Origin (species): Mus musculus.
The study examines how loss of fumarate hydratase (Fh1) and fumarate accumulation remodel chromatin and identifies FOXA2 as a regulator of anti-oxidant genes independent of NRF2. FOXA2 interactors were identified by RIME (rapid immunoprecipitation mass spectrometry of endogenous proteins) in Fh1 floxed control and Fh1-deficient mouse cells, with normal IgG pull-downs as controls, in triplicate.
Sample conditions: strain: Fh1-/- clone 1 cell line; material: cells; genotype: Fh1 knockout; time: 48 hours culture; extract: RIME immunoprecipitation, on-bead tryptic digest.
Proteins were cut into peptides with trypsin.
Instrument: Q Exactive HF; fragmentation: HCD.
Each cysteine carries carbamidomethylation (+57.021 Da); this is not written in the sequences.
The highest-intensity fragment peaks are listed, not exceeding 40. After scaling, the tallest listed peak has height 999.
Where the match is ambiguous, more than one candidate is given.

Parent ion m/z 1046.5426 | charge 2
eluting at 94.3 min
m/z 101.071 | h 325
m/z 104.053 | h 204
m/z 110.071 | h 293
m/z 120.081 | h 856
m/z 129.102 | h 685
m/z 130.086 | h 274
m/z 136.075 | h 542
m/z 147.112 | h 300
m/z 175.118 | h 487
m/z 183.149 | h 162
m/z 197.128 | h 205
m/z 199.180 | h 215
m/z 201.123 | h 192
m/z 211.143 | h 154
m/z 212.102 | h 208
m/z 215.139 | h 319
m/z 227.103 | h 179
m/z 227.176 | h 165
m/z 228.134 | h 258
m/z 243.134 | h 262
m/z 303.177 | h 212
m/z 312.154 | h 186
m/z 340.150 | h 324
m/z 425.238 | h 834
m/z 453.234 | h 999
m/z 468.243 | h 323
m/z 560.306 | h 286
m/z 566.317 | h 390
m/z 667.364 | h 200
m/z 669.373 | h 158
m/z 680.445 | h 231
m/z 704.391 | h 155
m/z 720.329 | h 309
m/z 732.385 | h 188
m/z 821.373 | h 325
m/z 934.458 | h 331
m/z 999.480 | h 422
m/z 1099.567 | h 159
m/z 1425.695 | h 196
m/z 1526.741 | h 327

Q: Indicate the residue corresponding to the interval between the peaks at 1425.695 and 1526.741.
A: The difference is 101.046, which corresponds to threonine (T), residue mass 101.048.

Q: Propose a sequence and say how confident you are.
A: [-17.0265]-QDIILTTYNILTHDYGTK
Estimated confidence: 0.90
Alternative assignments: none close

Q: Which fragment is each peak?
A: b4 453.234, a4 425.238, y1-H2O 129.102, immonium Y 136.075, b5 566.317, y8 934.458, y13 1526.741, immonium Q 101.071, y7 821.373, b3 340.150, y4 468.243, internal LT 215.139, y6 720.329, y1 147.112, immonium H 110.071, y1-NH3 130.086, internal NI 228.134, internal II-CO 199.180, internal LT-H2O 197.128, b6 667.364, y12 1425.695, a3 312.154, internal II 227.176

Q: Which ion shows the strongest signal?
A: m/z 453.234 is labelled b4, which refers to the first 4 residues (QDII), charge 1+.

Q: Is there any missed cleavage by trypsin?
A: No, none.

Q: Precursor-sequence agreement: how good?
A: The theoretical value, m/z 1046.5335, yields a relative error of +8.7 ppm.